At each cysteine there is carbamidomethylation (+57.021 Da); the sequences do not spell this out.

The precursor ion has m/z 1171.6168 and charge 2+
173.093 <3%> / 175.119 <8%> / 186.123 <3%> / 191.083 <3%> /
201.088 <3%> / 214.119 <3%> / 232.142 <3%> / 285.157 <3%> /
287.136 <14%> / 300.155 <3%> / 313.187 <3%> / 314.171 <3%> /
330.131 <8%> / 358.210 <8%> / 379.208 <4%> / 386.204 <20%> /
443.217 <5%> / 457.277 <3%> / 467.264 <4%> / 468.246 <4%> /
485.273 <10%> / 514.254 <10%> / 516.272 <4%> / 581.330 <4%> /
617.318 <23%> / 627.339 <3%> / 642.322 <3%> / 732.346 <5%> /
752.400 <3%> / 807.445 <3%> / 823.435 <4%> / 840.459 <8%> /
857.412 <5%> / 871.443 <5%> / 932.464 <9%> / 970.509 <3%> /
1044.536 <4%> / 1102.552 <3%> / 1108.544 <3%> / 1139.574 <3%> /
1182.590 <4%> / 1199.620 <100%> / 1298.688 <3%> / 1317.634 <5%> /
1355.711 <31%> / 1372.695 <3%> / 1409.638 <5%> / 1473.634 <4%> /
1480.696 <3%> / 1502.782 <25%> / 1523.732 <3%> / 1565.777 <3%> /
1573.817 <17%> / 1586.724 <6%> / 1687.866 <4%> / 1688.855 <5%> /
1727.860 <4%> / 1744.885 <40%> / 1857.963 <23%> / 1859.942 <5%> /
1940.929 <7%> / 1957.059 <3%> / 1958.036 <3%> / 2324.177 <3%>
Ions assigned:
m/z 173.093: b2
m/z 175.119: y1
m/z 186.123: int(NV-CO)
m/z 214.119: int(NV)
m/z 232.142: y2
m/z 285.157: int(ANV)
m/z 287.136: b3
m/z 313.187: int(NVV)
m/z 358.210: a4
m/z 379.208: y3
m/z 386.204: b4
m/z 457.277: a5
m/z 467.264: b5-H2O
m/z 468.246: b5-NH3
m/z 485.273: b5
m/z 516.272: y4
m/z 581.330: b6-NH3
m/z 617.318: y5
m/z 732.346: y6
m/z 752.400: b8-NH3
m/z 823.435: b9-NH3
m/z 840.459: b9
m/z 932.464: y8
m/z 970.509: b10-NH3
m/z 1182.590: y11-NH3
m/z 1199.620: y11
m/z 1298.688: y12
m/z 1355.711: y13
m/z 1502.782: y14
m/z 1573.817: y15
m/z 1687.866: y16
m/z 1688.855: y16 M+1
m/z 1727.860: y17-NH3
m/z 1744.885: y17
m/z 1857.963: y18
Peptide candidates: {"TANVVLGNAFGVPGITVDTHFGR": "99%"}
PTMs: none; Calculated mass: 2341.2179 Da; Precursor error: +0.5 ppm; Intensity explained: 77%; Cleavages seen: 18 of 22; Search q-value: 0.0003; Taxon: Streptomyces rimosus; Stretches of unproven order: T1-A2, P13-I15, T16-V17

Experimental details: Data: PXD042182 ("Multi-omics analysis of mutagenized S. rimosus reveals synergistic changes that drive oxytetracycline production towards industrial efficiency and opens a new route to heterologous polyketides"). Biological source: Streptomyces rimosus subsp. rimosus. The sample: material: cells. Proteins were cut into peptides with trypsin. Instrument = Q Exactive HF. Where isotope peaks gave a fragment's charge, it was converted to its singly charged m/z.